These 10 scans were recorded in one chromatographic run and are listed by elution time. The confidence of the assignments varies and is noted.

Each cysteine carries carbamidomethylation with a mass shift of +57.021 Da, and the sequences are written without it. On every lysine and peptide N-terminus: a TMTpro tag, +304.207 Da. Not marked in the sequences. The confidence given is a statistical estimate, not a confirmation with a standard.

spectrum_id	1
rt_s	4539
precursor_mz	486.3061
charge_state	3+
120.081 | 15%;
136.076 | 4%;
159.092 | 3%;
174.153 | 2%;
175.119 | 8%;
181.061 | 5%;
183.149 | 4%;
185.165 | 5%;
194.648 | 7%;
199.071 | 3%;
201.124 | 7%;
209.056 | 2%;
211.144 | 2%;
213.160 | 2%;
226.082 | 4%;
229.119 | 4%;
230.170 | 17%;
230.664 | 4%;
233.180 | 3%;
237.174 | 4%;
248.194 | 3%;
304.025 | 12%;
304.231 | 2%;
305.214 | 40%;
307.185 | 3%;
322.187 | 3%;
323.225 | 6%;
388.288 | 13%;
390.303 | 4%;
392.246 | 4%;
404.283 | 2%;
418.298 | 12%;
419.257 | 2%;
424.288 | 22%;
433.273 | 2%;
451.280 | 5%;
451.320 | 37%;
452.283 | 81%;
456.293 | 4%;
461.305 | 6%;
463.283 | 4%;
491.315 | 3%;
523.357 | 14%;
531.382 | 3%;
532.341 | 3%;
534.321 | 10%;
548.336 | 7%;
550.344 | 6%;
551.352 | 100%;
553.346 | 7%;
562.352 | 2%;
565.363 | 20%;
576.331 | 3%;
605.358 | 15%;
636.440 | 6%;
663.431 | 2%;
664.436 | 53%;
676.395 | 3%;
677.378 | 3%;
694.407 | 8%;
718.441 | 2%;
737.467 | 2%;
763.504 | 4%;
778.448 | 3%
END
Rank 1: SAAAIALPPIAR selected as M+2 (moderate, 65%)
Matched peaks: 175.119 y(1); 456.293 y(4); 553.346 y(5); 737.467 y(7); 392.246 b(1); 463.283 b(2); 534.321 b(3); 605.358 b(4); 718.441 b(5); 305.214 intact tag

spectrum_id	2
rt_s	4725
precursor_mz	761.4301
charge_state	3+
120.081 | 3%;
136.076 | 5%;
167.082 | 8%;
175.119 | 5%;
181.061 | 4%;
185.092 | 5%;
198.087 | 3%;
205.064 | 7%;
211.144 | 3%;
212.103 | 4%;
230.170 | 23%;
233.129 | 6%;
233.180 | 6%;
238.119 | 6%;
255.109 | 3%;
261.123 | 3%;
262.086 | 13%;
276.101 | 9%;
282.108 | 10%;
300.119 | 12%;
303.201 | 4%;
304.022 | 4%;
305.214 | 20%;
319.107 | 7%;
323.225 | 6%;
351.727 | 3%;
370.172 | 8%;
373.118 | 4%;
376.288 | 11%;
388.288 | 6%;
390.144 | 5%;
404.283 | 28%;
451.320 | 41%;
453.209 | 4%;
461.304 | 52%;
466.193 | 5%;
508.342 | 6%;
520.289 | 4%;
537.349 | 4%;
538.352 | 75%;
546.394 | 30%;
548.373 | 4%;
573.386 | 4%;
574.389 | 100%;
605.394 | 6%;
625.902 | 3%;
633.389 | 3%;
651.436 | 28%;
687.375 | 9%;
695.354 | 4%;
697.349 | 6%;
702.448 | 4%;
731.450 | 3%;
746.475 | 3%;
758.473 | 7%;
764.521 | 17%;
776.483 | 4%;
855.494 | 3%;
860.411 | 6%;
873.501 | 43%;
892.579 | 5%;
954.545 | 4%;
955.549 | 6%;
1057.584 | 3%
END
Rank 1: VGIPSDPSANM(+15.99)GALISK selected as M+1 (very strong, 99%)
Matched peaks: 451.320 y(1); 538.352 y(2); 651.436 y(3); 764.521 y(4); 892.579 y(6); 404.283 b(1); 461.304 b(2); 574.389 b(3); 758.473 b(5); 873.501 b(6); 1057.584 b(8); 855.494 b(6)-18; 376.288 a(1); 546.394 a(3); 167.082 int(PS-18); 185.092 int(PS); 205.064 int(M(+15.99)G); 211.144 int(IP); 262.086 int(NM(+15.99)); 276.101 int(M(+15.99)GA); 282.108 int(PSD-18); 300.119 int(PSD); 319.107 int(NM(+15.99)G); 370.172 int(PSAN); 390.144 int(ANM(+15.99)G); 305.214 intact tag

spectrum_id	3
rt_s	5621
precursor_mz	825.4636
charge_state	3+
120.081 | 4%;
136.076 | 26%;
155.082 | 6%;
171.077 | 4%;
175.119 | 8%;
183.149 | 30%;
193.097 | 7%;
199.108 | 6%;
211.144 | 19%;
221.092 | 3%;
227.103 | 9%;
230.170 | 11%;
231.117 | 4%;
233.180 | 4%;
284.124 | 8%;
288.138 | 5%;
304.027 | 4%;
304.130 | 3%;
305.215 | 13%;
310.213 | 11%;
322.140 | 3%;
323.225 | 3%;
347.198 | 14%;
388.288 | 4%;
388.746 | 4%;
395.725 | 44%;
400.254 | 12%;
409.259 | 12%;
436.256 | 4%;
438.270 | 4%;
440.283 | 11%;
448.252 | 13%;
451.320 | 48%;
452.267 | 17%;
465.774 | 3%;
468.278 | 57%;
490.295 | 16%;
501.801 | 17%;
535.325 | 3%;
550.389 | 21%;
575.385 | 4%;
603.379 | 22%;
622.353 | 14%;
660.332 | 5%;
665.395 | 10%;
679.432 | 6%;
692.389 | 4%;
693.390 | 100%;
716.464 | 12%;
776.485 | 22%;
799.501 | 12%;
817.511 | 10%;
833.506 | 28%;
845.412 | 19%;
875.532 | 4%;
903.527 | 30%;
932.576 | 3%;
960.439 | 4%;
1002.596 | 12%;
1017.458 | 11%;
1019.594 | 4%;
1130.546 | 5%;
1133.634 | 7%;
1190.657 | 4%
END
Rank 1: YPGAPIVMGYTSVGPEVK selected as M+1 (very strong, 99%)
Matched peaks: 451.320 y(1); 550.389 y(2); 679.432 y(3); 776.485 y(4); 388.746 y(4)^2+; 833.506 y(5); 932.576 y(6); 468.278 b(1); 622.353 b(3); 693.390 b(4); 903.527 b(6); 1002.596 b(7); 1133.634 b(8); 1190.657 b(9); 440.283 a(1); 665.395 a(4); 875.532 a(6); 155.082 int(PG); 183.149 int(PI-28); 193.097 int(GY-28); 199.108 int(PE-28); 211.144 int(PI); 221.092 int(GY); 227.103 int(PE); 231.117 int(VM); 284.124 int(GPE); 288.138 int(VMG); 304.130 int(GYT-18); 310.213 int(PIV); 322.140 int(GYT); 436.256 int(PGAPI); 535.325 int(PGAPIV); 136.076 imm. Y; 305.215 intact tag

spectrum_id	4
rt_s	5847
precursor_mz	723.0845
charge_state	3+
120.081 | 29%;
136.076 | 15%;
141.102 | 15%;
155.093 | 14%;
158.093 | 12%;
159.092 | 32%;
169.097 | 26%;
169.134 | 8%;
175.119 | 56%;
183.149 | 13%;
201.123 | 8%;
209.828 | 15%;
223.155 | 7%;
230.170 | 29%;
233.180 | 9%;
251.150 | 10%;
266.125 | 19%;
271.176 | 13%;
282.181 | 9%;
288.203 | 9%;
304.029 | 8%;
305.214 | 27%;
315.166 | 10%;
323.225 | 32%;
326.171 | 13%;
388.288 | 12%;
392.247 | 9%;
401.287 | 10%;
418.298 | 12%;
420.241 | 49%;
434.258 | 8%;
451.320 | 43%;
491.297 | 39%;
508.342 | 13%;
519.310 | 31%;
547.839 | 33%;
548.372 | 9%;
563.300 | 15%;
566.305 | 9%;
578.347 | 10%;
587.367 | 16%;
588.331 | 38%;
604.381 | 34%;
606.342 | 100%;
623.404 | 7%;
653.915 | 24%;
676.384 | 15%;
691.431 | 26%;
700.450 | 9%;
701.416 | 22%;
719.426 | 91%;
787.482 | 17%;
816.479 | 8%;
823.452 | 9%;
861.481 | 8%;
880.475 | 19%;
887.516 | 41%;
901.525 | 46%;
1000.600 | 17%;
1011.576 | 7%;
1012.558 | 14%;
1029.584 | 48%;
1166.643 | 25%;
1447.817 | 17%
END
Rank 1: DVSLPALHQNSLWLLR selected as M+1 (very strong, 99%)
Matched peaks: 175.119 y(1); 288.203 y(2); 401.287 y(3); 587.367 y(4); 700.450 y(5); 787.482 y(6); 901.525 y(7); 1029.584 y(8); 1166.643 y(9); 1447.817 y(12); 420.241 b(1); 519.310 b(2); 606.342 b(3); 719.426 b(4); 816.479 b(5); 887.516 b(6); 1000.600 b(7); 158.093 y(1)-17; 271.176 y(2)-17; 1011.576 y(8)-18; 1012.558 y(8)-17; 588.331 b(3)-18; 701.416 b(4)-18; 392.247 a(1); 578.347 a(3); 691.431 a(4); 141.102 int(PA-28); 169.097 int(PA); 201.123 int(SL); 223.155 int(LH-28); 251.150 int(LH); 266.125 int(HQ); 282.181 int(LPA); 315.166 int(NSL); 159.092 imm. W; 305.214 intact tag

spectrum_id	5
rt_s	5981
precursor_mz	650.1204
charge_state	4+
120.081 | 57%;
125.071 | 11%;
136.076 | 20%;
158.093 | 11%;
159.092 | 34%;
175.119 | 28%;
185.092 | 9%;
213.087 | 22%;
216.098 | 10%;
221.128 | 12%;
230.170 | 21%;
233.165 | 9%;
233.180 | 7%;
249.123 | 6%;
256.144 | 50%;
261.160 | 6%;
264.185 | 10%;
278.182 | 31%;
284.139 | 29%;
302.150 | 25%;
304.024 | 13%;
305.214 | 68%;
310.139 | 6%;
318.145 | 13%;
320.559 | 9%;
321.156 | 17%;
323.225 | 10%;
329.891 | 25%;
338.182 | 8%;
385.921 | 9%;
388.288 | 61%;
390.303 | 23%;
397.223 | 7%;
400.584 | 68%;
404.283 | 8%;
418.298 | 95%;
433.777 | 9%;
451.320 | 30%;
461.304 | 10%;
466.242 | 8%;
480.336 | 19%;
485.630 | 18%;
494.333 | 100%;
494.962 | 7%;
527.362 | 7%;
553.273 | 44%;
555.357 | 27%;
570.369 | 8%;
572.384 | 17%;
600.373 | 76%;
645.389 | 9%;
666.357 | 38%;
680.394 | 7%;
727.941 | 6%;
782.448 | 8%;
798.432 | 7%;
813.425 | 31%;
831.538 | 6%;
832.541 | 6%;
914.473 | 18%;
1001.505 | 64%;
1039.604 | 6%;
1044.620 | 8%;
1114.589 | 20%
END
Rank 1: IHKPDPWLSTFLSQYR selected as M+1 (very strong, 99%)
Matched peaks: 175.119 y(1); 338.182 y(2); 466.242 y(3); 553.273 y(4); 666.357 y(5); 813.425 y(6); 914.473 y(7); 1001.505 y(8); 1114.589 y(9); 418.298 b(1); 555.357 b(2); 278.182 b(2)^2+; 494.333 b(3)^2+; 329.891 b(3)^3+; 600.373 b(5)^2+; 400.584 b(5)^3+; 494.962 b(7)^3+; 158.093 y(1)-17; 321.156 y(2)-17; 390.303 a(1); 527.362 a(2); 185.092 int(PD-28); 213.087 int(PD); 216.098 int(SQ); 221.128 int(TF-28); 233.165 int(FL-28); 249.123 int(TF); 256.144 int(PW-28); 261.160 int(FL); 284.139 int(PW); 310.139 int(PDP); 397.223 int(PWL); 570.369 int(HK); 645.389 int(KPD); 782.448 int(HKPD); 120.081 imm. F; 136.076 imm. Y; 159.092 imm. W; 305.214 intact tag

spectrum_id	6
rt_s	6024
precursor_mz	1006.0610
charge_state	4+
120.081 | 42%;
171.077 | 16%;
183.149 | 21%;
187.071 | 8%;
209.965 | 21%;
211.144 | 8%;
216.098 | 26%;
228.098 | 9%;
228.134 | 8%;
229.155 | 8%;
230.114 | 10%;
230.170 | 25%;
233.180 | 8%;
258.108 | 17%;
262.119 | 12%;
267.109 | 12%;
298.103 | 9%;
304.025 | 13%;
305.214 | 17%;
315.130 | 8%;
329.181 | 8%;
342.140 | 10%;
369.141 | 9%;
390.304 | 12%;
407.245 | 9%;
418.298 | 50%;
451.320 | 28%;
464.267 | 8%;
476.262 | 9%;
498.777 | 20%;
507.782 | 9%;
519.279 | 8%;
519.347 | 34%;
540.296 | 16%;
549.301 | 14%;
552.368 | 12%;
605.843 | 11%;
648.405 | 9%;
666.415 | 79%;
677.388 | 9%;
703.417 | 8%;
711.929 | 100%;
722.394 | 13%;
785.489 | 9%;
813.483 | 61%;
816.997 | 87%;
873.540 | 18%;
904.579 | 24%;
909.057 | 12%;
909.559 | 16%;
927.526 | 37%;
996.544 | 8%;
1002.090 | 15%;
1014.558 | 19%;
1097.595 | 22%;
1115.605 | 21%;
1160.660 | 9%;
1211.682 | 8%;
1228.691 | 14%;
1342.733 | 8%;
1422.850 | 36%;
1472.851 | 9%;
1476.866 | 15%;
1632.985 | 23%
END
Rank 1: LTFFNSTLNTSGLSTQGEALPIPGAHRPGVVTK selected as M+2 (strong, 85%) / LTFFNSTLNTSGLSTQ(+0.98)GEALPIPGAHRPGVVTK selected as M+1 (very weak, 10%)
A deamidated peptide is hard to tell from a heavier isotope of the unmodified one.
Matched peaks (top candidate): 451.320 y(1); 552.368 y(2); 904.579 y(6); 1422.850 y(11); 711.929 y(11)^2+; 1632.985 y(13); 816.997 y(13)^2+; 873.540 y(14)^2+; 909.057 y(15)^2+; 1002.090 y(17)^2+; 418.298 b(1); 519.347 b(2); 666.415 b(3); 813.483 b(4); 927.526 b(5); 1014.558 b(6); 1115.605 b(7); 1228.691 b(8); 1342.733 b(9); 703.417 y(11)-17^2+; 648.405 b(3)-18; 996.544 b(6)-18; 1097.595 b(7)-18; 390.304 a(1); 785.489 a(4); 183.149 int(LP-28); 187.071 int(GE); 211.144 int(LP); 216.098 int(NT); 228.134 int(LN); 230.114 int(TQ); 258.108 int(GEA); 262.119 int(FN); 315.130 int(QGE); 329.181 int(TLN); 519.279 int(PGAHR); 120.081 imm. F; 305.214 intact tag; 909.559 y(15)^2+ isotope

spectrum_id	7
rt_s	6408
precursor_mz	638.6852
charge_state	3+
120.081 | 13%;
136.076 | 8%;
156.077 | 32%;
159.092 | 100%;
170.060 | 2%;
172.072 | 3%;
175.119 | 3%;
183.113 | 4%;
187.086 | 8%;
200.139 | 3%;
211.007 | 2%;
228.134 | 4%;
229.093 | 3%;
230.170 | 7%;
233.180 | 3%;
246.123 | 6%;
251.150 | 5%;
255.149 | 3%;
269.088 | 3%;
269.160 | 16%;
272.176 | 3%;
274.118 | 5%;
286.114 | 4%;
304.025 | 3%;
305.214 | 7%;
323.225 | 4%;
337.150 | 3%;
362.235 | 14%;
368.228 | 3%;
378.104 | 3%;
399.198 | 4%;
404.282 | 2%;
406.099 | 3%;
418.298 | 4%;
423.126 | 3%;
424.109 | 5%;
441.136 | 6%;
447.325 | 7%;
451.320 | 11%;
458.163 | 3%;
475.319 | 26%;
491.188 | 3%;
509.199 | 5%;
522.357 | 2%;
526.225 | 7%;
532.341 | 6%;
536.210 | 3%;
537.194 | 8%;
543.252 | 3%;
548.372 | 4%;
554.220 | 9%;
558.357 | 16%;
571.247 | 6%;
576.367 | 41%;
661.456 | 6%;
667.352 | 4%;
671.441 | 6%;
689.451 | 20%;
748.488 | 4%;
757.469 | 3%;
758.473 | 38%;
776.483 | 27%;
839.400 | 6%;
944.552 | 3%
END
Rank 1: GLTLSWIGDGNNILH (very strong, 99%)
Matched peaks: 156.077 y(1); 269.160 y(2); 667.352 y(6); 839.400 y(8); 362.235 b(1); 475.319 b(2); 576.367 b(3); 689.451 b(4); 776.483 b(5); 251.150 y(2)-18; 558.357 b(3)-18; 671.441 b(4)-18; 758.473 b(5)-18; 944.552 b(6)-18; 447.325 a(2); 548.372 a(3); 661.456 a(4); 748.488 a(5); 172.072 int(GN); 200.139 int(NI-28); 228.134 int(NI); 229.093 int(NN); 246.123 int(SW-28); 274.118 int(SW); 286.114 int(GNN); 399.198 int(GNNI); 159.092 imm. W; 305.214 intact tag

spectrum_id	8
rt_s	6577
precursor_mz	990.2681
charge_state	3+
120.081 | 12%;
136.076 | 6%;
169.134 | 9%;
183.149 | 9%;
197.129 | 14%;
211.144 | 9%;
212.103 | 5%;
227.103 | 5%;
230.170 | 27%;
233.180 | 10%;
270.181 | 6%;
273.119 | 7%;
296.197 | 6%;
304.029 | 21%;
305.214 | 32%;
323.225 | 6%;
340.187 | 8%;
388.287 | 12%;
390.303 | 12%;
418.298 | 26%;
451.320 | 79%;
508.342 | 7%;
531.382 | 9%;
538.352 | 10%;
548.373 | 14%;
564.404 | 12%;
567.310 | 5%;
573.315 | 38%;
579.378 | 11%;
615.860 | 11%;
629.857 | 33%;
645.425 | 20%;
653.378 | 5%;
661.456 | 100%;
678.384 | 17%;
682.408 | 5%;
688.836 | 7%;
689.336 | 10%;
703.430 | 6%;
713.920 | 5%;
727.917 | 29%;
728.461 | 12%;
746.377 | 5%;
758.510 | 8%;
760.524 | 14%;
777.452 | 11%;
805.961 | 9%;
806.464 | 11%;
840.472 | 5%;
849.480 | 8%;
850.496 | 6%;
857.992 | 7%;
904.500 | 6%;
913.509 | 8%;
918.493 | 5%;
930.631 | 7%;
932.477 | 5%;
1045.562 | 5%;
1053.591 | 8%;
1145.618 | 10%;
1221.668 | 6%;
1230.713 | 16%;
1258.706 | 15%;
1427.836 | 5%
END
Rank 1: REAQELNLPVVGSQLVGLVPLK selected as M+1 (very strong, 99%)
Matched peaks: 451.320 y(1); 564.404 y(2); 661.456 y(3); 760.524 y(4); 930.631 y(6); 918.493 b(5); 1145.618 b(7); 573.315 b(7)^2+; 1258.706 b(8); 629.857 b(8)^2+; 678.384 b(9)^2+; 727.917 b(10)^2+; 777.452 b(11)^2+; 805.961 b(12)^2+; 849.480 b(13)^2+; 913.509 b(14)^2+; 840.472 b(13)-18^2+; 904.500 b(14)-18^2+; 1230.713 a(8); 169.134 int(PV-28); 183.149 int(LP-28); 197.129 int(PV); 211.144 int(LP); 270.181 int(LVG); 273.119 int(GSQ); 296.197 int(PVV); 305.214 intact tag; 806.464 b(12)^2+ isotope

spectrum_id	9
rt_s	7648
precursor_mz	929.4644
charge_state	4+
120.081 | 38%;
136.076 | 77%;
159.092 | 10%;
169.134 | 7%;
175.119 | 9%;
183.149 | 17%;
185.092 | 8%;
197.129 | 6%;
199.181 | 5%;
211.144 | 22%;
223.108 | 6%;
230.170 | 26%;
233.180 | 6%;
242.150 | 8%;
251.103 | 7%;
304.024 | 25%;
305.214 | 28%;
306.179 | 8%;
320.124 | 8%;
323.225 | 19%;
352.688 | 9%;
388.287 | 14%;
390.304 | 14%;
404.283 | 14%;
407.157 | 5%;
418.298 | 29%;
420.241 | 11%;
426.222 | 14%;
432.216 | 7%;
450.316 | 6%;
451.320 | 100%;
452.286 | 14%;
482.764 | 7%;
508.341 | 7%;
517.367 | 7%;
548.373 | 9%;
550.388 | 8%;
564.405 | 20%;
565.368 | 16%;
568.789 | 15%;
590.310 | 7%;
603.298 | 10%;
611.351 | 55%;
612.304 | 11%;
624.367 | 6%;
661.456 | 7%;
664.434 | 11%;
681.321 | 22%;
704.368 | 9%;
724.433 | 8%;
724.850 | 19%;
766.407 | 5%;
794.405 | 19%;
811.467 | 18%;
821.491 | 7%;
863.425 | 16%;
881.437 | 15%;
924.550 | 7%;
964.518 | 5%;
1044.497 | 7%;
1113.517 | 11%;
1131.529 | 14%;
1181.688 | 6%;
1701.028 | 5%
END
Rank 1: DTCLSYSPLLQNMIDGFSDYYLSLCK selected as M+3 (strong, 90%)
Matched peaks: 451.320 y(1); 611.351 y(2); 306.179 y(2)^2+; 724.433 y(3); 811.467 y(4); 924.550 y(5); 420.241 b(1); 681.321 b(3); 794.405 b(4); 881.437 b(5); 1044.497 b(6); 1131.529 b(7); 863.425 b(5)-18; 1113.517 b(7)-18; 766.407 a(4); 183.149 int(PL-28); 185.092 int(SP); 211.144 int(PL); 223.108 int(SY-28); 242.150 int(LQ); 251.103 int(SY); 320.124 int(DGF); 407.157 int(DGFS); 452.286 int(PLLQ); 120.081 imm. F; 136.076 imm. Y; 305.214 intact tag

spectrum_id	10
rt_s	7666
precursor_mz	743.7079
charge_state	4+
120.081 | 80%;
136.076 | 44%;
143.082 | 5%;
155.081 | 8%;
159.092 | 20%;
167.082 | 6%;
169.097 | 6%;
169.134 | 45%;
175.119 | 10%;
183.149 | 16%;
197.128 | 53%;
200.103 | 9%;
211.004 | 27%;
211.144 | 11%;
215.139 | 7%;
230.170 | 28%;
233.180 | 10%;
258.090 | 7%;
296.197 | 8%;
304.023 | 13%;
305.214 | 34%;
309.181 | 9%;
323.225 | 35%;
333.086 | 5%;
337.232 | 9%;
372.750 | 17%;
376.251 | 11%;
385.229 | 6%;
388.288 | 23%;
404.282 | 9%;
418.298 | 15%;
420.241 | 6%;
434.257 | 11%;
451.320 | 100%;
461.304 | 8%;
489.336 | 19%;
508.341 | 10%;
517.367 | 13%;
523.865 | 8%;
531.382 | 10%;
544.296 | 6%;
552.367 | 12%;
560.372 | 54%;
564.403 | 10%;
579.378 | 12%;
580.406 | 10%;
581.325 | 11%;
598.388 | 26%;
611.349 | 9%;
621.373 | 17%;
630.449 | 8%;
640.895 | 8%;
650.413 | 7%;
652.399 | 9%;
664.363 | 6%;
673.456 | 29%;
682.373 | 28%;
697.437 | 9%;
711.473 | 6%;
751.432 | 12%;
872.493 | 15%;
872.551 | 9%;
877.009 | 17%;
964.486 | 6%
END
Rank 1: KEPLFGISTGNIITGLAAGAK selected as M+1 (weak, 55%)
Matched peaks: 451.320 y(1); 579.378 y(3); 650.413 y(4); 640.895 b(6)^2+; 697.437 b(7)^2+; 877.009 b(11)^2+; 200.103 int(AAG); 120.081 imm. F; 305.214 intact tag

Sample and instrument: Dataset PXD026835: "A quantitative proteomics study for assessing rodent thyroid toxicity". The sample material stems from Rattus norvegicus. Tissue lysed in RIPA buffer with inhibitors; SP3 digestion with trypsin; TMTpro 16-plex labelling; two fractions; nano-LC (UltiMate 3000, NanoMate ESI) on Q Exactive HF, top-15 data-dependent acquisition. For digestion, trypsin was used. How were the spectra acquired? On Q Exactive HF, using HCD.